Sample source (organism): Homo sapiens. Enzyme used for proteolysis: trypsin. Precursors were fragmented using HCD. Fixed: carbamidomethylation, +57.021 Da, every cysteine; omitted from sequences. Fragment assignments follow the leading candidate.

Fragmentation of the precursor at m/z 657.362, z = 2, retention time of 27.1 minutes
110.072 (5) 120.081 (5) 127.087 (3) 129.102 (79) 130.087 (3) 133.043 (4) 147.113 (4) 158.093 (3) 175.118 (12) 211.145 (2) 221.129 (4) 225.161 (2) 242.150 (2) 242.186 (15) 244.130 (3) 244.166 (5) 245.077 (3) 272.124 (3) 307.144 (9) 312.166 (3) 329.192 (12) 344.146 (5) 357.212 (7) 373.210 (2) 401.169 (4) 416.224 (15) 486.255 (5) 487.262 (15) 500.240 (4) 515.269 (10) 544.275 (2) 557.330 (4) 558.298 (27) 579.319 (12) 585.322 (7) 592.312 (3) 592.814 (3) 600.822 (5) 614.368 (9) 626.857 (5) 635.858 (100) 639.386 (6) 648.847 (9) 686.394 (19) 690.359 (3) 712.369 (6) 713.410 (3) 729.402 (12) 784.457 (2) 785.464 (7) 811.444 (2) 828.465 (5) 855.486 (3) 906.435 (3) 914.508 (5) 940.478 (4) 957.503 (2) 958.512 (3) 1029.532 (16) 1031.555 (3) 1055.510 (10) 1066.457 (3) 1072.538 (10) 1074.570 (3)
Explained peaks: 158.093 [y1-NH3+], 175.118 [y1+], 225.161 [b2-NH3+], 242.186 [b2+], 312.166 [y3-NH3+], 329.192 [y3+], 344.146 [DEV internal], 357.212 [b3+], 416.224 [y4+], 486.255 [b4+], 487.262 [y5+], 557.330 [a5+], 558.298 [y6+], 585.322 [b5+], 592.312 [y11-NH3++], 592.814 [y11-NH3++ 13C], 600.822 [y11++], 648.847 [precursor-NH3++], 712.369 [y7-NH3+], 729.402 [y7+], 811.444 [y8-NH3+], 828.465 [y8+], 940.478 [y9-NH3+], 957.503 [y9+], 1055.510 [y10-NH3+], 1072.538 [y10+]
Assignment: LKDEVK[Carbamyl]AASPGR, high, 98%
Formula: C55H96N18O19; Observed mass: 1312.709 Da; Residues whose order the peaks leave open: P10-G11